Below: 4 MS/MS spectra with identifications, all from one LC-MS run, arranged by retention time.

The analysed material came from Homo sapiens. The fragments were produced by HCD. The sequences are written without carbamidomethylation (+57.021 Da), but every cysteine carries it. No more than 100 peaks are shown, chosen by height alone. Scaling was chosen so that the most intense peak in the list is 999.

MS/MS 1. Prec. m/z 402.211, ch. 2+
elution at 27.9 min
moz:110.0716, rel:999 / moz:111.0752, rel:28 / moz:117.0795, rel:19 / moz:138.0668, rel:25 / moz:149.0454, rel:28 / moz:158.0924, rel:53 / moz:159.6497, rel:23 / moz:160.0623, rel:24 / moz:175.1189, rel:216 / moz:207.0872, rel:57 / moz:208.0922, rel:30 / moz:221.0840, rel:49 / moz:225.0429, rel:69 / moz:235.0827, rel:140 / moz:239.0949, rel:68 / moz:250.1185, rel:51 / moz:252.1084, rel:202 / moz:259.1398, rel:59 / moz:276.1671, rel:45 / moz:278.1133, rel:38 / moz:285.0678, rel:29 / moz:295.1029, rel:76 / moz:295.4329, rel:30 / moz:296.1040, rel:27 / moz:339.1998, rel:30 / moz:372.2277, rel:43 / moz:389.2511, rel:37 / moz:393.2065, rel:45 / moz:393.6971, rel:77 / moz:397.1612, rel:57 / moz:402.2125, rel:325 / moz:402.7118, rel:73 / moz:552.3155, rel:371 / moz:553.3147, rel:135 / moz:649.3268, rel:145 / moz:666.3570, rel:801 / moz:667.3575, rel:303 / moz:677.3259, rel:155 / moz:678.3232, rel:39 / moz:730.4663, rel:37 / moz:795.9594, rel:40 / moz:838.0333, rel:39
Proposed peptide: HNYLTR [firm, 99%]
Assigned peaks:
ion	m/z
immonium H	110.07
immonium H isotope	111.08
y1-NH3	158.09
y1	175.12
b2-NH3	235.08
internal NY-CO	250.12
b2	252.11
y2-NH3	259.14
y2	276.17
internal NY	278.11
y3-NH3	372.23
y3	389.25
precursor-H2O++	393.21
precursor-NH3++	393.70
b3-H2O	397.16
precursor++	402.21
precursor++ isotope	402.71
y4	552.32
y4 isotope	553.31
y5-NH3	649.33
y5	666.36
y5 isotope	667.36

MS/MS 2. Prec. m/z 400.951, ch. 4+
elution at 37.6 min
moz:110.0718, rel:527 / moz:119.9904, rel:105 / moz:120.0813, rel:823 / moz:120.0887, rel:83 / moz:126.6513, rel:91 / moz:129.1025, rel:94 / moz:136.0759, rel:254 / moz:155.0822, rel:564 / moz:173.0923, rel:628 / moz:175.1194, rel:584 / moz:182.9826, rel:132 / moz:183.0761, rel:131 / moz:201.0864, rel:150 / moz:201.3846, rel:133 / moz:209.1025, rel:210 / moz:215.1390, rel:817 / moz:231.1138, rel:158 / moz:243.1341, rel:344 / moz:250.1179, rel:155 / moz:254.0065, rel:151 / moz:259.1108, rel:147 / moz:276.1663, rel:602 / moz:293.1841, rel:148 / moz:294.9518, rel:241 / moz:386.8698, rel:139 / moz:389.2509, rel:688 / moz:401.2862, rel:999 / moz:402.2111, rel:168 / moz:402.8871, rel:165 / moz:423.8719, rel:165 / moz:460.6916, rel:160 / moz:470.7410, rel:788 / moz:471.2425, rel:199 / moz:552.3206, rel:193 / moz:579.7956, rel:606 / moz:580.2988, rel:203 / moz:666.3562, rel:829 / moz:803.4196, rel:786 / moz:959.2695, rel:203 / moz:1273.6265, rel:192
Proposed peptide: LEAEFAHHNYLTR [firm, 99%]
Assigned peaks:
ion	m/z
immonium H	110.07
immonium F	120.08
immonium Y	136.08
internal EA-CO	173.09
y1	175.12
internal EA-H2O	183.08
internal EA	201.09
internal AH	209.10
a2	215.14
b2	243.13
y2	276.17
y9+++	386.87
y3	389.25
y7++	470.74
y7++ isotope	471.24
y4	552.32
y9++	579.80
y9++ isotope	580.30
y5	666.36
y6	803.42

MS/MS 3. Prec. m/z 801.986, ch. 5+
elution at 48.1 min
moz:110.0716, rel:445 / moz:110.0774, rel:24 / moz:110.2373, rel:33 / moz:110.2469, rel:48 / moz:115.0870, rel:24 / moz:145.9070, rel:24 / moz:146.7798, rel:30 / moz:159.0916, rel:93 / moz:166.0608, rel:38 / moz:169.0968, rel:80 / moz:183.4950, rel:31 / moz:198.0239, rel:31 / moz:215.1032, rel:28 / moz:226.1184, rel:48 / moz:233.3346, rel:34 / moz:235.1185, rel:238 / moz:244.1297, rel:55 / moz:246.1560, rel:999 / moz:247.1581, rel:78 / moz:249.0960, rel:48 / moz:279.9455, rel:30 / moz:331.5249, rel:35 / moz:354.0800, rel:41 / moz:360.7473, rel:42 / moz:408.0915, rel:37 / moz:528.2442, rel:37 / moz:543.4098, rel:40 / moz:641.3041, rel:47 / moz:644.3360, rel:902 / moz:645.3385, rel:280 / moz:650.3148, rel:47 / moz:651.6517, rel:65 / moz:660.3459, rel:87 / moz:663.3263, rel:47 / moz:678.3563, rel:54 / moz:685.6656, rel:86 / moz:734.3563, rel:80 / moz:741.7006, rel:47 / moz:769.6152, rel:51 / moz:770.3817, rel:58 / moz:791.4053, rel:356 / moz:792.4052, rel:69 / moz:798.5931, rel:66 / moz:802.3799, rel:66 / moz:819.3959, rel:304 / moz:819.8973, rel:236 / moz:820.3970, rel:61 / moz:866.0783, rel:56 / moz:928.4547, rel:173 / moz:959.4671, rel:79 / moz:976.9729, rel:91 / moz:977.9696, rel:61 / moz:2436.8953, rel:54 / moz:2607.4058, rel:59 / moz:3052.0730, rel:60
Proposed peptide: AATPHSLPQEEHIFTEQHPAFPQSPNWHFPVSDAR [good, 90%]
Assigned peaks:
ion	m/z
immonium H	110.07
a2	115.09
immonium W	159.09
internal PA	169.10
b3-H2O	226.12
internal PH	235.12
b3	244.13
y2	246.16
y2 isotope	247.16
y6	644.34
y6 isotope	645.34
y17+++	651.65
b7-H2O	660.35
y11++	663.33
b7	678.36
y7	791.41
y7 isotope	792.41
y14++	819.40
y14++ isotope	819.90
y14++ 2nd isotope	820.40
y8	928.45
y17++	976.97

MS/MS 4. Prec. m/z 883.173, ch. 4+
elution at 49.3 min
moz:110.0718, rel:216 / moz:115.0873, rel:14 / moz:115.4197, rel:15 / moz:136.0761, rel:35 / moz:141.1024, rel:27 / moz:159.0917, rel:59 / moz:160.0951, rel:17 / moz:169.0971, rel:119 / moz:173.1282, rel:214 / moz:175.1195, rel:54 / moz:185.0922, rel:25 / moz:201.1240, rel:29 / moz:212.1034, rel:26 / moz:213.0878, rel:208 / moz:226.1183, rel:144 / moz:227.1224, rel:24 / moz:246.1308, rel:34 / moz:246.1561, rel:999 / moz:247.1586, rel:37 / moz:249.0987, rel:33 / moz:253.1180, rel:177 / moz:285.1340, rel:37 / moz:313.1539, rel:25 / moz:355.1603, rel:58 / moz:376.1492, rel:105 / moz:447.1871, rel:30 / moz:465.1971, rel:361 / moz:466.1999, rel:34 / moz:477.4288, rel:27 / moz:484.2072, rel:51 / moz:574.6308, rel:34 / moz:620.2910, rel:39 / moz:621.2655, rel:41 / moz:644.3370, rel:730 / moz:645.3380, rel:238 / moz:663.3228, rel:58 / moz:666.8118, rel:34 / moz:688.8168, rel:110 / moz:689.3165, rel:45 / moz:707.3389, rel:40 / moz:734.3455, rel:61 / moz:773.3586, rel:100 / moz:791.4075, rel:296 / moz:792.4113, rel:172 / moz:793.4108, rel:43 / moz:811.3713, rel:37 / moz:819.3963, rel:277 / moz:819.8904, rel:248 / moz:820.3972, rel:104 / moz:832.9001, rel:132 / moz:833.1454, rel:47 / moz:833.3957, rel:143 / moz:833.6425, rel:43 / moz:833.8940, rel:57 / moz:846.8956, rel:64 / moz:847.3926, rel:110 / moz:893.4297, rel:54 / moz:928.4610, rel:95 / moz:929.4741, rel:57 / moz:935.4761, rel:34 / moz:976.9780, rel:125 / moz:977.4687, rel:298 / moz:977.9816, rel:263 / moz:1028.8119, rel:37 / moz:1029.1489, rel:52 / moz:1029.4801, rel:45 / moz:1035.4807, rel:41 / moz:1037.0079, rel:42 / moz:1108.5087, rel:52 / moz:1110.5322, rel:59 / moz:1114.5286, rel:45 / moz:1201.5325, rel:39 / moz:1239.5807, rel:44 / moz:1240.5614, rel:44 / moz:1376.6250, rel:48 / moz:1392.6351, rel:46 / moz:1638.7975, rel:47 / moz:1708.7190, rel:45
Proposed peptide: SLPQEEHIFTEQHPAFPQSPNWHFPVSDAR with an M+1 precursor [good, 90%]
Assigned peaks:
ion	m/z
immonium H	110.07
internal PA-CO	141.10
immonium W	159.09
immonium W isotope	160.10
internal PA	169.10
a2	173.13
y1	175.12
internal SP	185.09
b2	201.12
internal PN	212.10
internal PQ	226.12
internal PQ isotope	227.12
y2	246.16
y2 isotope	247.16
internal HF	285.13
internal PQS	313.15
internal PQE	355.16
internal PQEE	484.21
internal PQEEH	621.27
y6	644.34
y6 isotope	645.34
y11++	663.32
internal PQEEHI	734.35
y7	791.41
y7 isotope	792.41
y7 2nd isotope	793.41
y14++	819.40
y28++++	832.90
y28++++ isotope	833.15
y28++++ 2nd isotope	833.40
y28++++ 3rd isotope	833.64
y8	928.46
y17++	976.98